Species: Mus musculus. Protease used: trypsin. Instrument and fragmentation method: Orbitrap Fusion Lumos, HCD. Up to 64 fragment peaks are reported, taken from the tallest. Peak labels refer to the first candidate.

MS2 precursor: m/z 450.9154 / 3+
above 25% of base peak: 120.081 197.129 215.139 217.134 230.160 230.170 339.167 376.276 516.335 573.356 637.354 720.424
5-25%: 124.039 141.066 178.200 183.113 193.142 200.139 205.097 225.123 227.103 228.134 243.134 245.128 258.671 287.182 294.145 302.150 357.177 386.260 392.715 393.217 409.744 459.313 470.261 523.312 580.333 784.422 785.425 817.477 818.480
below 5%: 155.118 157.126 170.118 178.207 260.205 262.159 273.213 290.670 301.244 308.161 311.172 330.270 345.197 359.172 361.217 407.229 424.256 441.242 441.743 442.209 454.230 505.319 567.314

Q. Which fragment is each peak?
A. immonium F = 120.081, a(2) = 215.139, b(2)-H2O = 225.123, y(2)-CH4SO^2 = 230.160, cleaved tag = 230.170, b(2) = 243.134, y(3)-CH4SO^2 = 258.671, y(2)^2 = 262.159, y(3)^2 = 290.670, int(PFG) = 302.150, b(3)-H2O = 339.167, b(3) = 357.177, int(PFGG) = 359.172, y(1) = 376.276, y(5)^2 = 392.715, y(6)^2 = 441.242, y(2)-CH4SO = 459.313, b(4) = 470.261, y(3)-CH4SO = 516.335, y(2) = 523.312, b(5) = 567.314, y(4)-CH4SO = 573.356, y(3) = 580.333, y(4) = 637.354, y(5)-CH4SO = 720.424, y(5) = 784.422, y(6)-CH4SO = 817.477

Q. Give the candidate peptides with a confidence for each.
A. ELNLPFGGM[Oxidation]K[TMT6plex] (0.99)

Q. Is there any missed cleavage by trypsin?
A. None were missed.

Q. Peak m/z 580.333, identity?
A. m/z 580.333 = y(3); the last 3 residues (GMK), charge 1+.

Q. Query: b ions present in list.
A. b2, b3, b4 and b5.